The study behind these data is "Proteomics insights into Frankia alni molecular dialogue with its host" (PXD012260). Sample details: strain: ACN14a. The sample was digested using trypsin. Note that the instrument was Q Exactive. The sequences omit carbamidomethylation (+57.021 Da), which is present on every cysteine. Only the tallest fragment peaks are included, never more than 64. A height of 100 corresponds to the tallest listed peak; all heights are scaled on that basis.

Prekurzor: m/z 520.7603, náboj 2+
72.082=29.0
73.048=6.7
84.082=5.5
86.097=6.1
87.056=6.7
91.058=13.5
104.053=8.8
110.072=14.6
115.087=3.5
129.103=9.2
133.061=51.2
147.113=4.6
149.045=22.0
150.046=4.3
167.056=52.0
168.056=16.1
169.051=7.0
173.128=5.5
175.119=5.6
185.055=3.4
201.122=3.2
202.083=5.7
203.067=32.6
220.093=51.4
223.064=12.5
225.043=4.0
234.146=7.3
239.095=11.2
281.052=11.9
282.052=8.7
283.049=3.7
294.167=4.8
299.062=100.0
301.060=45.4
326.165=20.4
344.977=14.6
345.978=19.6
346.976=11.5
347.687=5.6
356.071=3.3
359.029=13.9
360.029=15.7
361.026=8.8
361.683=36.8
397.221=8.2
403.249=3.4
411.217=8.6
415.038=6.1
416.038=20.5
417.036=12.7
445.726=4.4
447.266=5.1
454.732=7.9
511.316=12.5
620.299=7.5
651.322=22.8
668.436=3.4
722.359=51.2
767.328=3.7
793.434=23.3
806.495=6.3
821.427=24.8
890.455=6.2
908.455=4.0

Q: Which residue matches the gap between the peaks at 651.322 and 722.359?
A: For a gap of 71.037, the match is alanine (A), with residue mass 71.037.

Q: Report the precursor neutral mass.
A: Neutral mass = 2 × (m/z − 1.00728) = 1039.506 Da.

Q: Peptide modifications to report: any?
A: No, none.

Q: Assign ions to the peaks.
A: y1 +N (133.06); y2 +S (220.09); b2 +HR (294.17); b5 +IED (651.32); b5^2 (326.17); b6 +A (722.36); b6^2 (361.68); b7 +V (821.43); b7^2 (411.22); b8 +S (908.46); b8^2 (454.73); y2-H2O (202.08); y2-NH3 (203.07); b8-H2O (890.46); b8-H2O^2 (445.73); a7 (793.43); V immonium (72.08); L/I immonium (86.10); N immonium (87.06); H immonium (110.07)

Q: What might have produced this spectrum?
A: HRIEDAVSN [high, 98%]

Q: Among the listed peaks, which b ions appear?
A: b2, b5, b6, b7 and b8.

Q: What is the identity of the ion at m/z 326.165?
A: m/z 326.165 is due to b5^2, that is, the first 5 residues (HRIED), charge 2+.

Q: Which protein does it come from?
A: Chaperonin GroEL 4 (groEL4, Q0RB64), residues 392 to 400; number of other genes with the same peptide: 2.

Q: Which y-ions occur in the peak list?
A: y1 and y2.